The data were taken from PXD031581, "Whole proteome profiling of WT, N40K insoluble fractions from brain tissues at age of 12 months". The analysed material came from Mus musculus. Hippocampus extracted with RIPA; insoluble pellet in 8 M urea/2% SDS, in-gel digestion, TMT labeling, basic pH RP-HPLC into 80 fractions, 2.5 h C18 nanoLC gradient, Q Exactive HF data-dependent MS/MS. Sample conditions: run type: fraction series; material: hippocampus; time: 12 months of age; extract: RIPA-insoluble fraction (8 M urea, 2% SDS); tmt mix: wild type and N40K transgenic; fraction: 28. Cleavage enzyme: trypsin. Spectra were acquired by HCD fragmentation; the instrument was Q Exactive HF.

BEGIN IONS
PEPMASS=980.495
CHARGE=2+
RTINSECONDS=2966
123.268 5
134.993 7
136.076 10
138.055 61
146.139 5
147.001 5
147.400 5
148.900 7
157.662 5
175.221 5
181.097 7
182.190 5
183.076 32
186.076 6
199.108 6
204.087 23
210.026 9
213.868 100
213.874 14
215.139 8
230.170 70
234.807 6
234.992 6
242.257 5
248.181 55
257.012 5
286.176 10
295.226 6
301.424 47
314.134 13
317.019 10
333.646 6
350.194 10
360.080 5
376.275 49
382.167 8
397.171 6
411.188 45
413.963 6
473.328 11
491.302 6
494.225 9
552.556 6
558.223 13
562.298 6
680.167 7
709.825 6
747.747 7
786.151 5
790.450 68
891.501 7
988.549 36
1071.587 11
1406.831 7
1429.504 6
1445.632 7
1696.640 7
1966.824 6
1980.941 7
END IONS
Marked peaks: y1 +K[+229.1629] 376.275, y2 +D 491.302, y5 +PTT 790.450, y6 +T 891.501, y7 +P 988.549, y8-CH4SO 1071.587, b2-H2O 183.076, a3 286.176, int(PTD) 314.134, int(PPTD) 411.188, int(PPTDM[+15.9949]) 558.223, cleaved tag 230.170
ID: [+42.0106]-SALTPPTDM[+15.9949]PTPTTDK[+229.1629]
Match confidence: 90%
Modified residues: acetylation on the N-terminus, oxidation on M9 and a TMT 6/10/11-plex tag on K16
Precursor neutral mass: 1958.975 Da